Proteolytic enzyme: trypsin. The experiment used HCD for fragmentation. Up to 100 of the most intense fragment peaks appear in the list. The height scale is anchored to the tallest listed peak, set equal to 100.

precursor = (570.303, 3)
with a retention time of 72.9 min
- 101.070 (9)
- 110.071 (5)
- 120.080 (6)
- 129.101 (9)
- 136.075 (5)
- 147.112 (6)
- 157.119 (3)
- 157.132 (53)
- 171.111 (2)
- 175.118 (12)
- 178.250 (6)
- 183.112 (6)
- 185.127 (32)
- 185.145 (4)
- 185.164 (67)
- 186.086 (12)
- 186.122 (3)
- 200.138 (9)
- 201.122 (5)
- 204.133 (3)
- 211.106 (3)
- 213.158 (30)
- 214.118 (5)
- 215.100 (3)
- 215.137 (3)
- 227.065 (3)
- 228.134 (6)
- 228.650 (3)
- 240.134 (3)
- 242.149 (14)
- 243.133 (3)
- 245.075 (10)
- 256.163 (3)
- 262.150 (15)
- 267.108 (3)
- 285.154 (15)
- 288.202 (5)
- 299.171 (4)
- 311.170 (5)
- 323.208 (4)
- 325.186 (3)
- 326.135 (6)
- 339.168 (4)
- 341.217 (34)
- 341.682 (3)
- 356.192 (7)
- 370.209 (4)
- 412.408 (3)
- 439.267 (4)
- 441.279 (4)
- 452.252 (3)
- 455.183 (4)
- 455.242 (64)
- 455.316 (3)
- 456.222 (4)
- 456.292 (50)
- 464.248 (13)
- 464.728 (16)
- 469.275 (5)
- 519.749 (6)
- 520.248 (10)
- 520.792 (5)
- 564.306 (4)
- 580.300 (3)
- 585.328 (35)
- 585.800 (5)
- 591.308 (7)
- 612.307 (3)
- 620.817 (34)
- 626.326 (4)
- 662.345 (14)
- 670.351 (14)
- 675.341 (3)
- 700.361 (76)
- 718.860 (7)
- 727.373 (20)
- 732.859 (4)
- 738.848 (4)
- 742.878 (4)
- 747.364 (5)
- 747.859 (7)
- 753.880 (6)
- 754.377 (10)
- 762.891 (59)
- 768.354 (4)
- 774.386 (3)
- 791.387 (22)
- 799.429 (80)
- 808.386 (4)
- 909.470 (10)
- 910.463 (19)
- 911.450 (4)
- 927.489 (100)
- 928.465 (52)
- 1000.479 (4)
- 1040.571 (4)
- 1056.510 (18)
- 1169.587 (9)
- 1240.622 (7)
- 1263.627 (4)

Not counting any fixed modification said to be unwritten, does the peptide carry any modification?
No modifications to list.

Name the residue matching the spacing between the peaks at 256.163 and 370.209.
Peak-to-peak difference 114.046; matches asparagine (N), residue mass 114.043.

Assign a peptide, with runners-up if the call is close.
{"ALANVALQHEASLESR": "99%"}

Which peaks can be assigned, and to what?
101.070 [imm Q]; 110.071 [imm H]; 157.132 [a2]; 175.118 [y1]; 185.127 [b2]; 256.163 [b3]; 262.150 [y2]; 285.154 [ANV internal]; 299.171 [LAN internal]; 356.192 [ANVA internal]; 370.209 [b4]; 441.279 [a5]; 452.252 [b5-NH3]; 464.728 [y8++]; 469.275 [b5]; 519.749 [y9-H2O++]; 520.248 [y9-NH3++]; 564.306 [precursor-H2O+++]; 591.308 [y5]; 612.307 [y11-NH3++]; 620.817 [y11++]; 662.345 [y6]; 670.351 [y12++]; 718.860 [y13-NH3++]; 727.373 [y13++]; 753.880 [y14-H2O++]; 754.377 [y14-NH3++]; 762.891 [y14++]; 791.387 [y7]; 1056.510 [y9]; 1169.587 [y10]; 1240.622 [y11]

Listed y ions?
y1, y2, y5, y6, y7, y8, y9, y10, y11, y12, y13 and y14.